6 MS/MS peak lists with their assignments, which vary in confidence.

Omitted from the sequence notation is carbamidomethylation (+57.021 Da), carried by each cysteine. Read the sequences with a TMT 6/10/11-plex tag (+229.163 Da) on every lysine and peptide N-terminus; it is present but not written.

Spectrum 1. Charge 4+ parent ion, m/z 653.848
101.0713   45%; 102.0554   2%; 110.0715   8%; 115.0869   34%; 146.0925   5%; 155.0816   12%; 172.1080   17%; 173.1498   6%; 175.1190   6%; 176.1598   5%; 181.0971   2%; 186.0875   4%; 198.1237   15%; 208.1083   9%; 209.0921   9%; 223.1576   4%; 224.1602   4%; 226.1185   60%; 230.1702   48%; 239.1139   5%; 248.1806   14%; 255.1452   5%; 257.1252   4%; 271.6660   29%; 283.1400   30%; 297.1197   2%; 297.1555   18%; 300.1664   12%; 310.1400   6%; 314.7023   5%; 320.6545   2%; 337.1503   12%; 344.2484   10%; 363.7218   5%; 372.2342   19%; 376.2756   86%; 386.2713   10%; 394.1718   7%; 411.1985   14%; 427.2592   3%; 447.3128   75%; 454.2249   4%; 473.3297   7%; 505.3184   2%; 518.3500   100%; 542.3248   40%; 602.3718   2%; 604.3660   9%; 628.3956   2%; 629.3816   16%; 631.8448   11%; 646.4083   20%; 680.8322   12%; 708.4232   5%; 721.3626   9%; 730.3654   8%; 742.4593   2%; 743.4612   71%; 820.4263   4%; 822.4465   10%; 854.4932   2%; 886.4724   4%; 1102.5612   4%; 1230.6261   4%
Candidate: unassigned

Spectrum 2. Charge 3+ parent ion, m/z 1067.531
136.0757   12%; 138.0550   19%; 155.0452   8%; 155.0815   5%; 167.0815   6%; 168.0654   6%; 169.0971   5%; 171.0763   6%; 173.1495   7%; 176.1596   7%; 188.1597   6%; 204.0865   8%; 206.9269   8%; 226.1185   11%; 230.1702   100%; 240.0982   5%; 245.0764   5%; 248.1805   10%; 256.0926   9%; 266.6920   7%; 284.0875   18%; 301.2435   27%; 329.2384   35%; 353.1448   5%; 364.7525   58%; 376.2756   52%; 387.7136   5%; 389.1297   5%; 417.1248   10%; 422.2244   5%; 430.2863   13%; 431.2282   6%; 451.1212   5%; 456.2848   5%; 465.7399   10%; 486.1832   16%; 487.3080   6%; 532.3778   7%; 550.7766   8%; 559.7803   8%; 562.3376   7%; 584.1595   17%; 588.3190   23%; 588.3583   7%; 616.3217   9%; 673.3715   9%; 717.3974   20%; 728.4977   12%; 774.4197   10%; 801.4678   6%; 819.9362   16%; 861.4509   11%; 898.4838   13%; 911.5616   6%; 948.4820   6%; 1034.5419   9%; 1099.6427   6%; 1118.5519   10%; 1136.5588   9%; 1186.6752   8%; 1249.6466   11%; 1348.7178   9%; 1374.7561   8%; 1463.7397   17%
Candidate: no confident match

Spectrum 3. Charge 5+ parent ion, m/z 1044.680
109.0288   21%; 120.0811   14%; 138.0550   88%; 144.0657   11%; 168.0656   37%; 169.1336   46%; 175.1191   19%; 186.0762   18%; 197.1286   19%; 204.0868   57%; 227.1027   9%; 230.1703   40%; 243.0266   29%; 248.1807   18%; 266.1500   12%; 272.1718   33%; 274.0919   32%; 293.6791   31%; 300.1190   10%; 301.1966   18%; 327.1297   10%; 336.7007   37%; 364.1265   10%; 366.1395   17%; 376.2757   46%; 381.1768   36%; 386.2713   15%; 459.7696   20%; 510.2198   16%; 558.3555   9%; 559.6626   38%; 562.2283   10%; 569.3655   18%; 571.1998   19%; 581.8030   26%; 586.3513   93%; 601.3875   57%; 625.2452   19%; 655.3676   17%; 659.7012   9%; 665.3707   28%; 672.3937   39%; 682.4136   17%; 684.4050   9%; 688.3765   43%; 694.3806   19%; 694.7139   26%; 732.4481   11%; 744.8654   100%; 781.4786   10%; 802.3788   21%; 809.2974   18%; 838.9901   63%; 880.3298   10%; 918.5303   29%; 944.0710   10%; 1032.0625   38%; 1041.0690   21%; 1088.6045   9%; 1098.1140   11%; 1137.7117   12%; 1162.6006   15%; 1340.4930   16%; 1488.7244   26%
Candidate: not identified

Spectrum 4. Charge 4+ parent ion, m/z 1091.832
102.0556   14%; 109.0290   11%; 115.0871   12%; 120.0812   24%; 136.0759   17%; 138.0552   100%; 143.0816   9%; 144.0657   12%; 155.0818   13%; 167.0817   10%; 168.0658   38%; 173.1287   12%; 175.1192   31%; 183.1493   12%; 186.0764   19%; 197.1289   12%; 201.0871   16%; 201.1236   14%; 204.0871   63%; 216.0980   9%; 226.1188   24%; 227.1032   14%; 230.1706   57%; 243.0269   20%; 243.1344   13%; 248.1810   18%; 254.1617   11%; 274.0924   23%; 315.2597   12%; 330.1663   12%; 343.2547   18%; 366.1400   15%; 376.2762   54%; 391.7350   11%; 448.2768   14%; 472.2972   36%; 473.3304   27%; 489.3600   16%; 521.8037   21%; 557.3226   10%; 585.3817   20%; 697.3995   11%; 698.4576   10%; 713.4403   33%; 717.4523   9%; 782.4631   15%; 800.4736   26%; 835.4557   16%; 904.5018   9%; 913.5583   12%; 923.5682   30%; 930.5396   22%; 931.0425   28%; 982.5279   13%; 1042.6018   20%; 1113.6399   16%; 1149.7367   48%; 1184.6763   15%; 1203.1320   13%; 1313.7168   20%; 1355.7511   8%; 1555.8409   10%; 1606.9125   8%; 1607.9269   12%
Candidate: no peptide assigned

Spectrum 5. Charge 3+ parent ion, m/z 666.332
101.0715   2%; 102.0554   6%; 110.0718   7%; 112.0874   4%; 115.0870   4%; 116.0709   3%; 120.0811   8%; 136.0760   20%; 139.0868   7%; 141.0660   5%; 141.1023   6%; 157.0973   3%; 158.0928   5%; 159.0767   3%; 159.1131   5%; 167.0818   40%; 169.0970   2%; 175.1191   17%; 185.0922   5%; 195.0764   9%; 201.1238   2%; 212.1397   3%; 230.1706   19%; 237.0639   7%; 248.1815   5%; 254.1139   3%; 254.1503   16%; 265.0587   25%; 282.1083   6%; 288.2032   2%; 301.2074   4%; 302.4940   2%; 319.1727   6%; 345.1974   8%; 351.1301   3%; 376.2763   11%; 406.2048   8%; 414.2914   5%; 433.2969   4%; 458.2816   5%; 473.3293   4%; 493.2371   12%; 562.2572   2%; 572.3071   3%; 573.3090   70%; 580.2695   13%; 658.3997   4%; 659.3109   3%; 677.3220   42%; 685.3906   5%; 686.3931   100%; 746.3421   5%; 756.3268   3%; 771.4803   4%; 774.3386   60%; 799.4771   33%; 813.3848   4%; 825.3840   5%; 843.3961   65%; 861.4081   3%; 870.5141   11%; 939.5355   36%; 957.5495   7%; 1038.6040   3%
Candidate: DLDLLASVPS[Phospho]PSSSGSR (confident)
Formula: C78[13C]4H139N21[15N]O33P; Explained intensity: 71%; Bond coverage: 13 of 16
Marked peaks:
686.3931	b(4)
573.3090	b(3)
843.3961	y(9)-H3PO4
677.3220	y(7)
167.0818	internal-PS-H2O
939.5355	b(7)-H2O
799.4771	b(5)
265.0587	internal-PS[Phospho]
230.1706	intact tag
175.1191	y(1)
580.2695	y(6)
493.2371	y(5)
870.5141	b(6)
406.2048	y(4)
345.1974	b(1)
957.5495	b(7)
237.0639	internal-PS[Phospho]-CO
319.1727	y(3)
746.3421	y(8)-H3PO4
141.0660	internal-AS-H2O
458.2816	b(2)
158.0928	y(1)-NH3
185.0922	internal-PS
112.0874	imm. R-NH3
771.4803	a(5)
658.3997	a(4)
157.0973	internal-PS-CO
659.3109	y(7)-H2O
159.0767	internal-AS
1038.6040	b(8)-H2O
562.2572	y(6)-H2O

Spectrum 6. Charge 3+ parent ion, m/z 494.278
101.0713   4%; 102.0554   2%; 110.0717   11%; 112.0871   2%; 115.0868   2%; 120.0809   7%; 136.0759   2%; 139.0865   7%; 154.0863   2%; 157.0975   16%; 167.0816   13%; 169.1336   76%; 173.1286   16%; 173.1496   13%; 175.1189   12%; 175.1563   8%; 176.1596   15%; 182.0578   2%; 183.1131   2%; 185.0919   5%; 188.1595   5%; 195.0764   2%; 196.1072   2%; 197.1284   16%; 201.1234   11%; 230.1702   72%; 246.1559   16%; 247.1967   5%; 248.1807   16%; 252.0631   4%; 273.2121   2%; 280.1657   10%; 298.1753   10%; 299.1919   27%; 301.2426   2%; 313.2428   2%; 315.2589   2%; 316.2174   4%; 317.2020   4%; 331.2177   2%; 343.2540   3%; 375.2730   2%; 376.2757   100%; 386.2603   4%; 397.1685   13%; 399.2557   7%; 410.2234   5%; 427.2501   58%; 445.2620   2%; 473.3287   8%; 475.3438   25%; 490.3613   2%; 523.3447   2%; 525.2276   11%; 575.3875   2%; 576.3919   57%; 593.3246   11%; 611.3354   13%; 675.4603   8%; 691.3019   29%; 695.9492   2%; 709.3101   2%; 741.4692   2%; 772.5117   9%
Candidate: S[Phospho]QPSPVTVK (fairly confident) or SQPS[Phospho]PVTVK (doubtful)
The peaks do not settle the modification site.
Formula: C57[13C]8H112N13[15N]2O21P; Explained intensity: 71%; Bond coverage: 7 of 8
Marked peaks (best match):
376.2757	y(1)
169.1336	internal-PV-CO
230.1702	intact tag
427.2501	b(2)-H3PO4
576.3919	y(3)
691.3019	b(4)-H2O
475.3438	y(2)
173.1286	internal-VT-CO
157.0975	internal-PS-CO
197.1284	internal-PV
611.3354	b(4)-H3PO4
397.1685	b(1)
167.0816	internal-PS-H2O
201.1234	internal-VT
525.2276	b(2)
280.1657	internal-PVT-H2O
298.1753	internal-PVT
772.5117	y(5)
675.4603	y(4)
185.0919	internal-PS
101.0713	imm. Q
709.3101	b(4)
183.1131	internal-VT-H2O

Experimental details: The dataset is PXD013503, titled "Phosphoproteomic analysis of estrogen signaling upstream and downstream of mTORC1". The sample was sourced from Homo sapiens. Acquisition instrument: Q Exactive.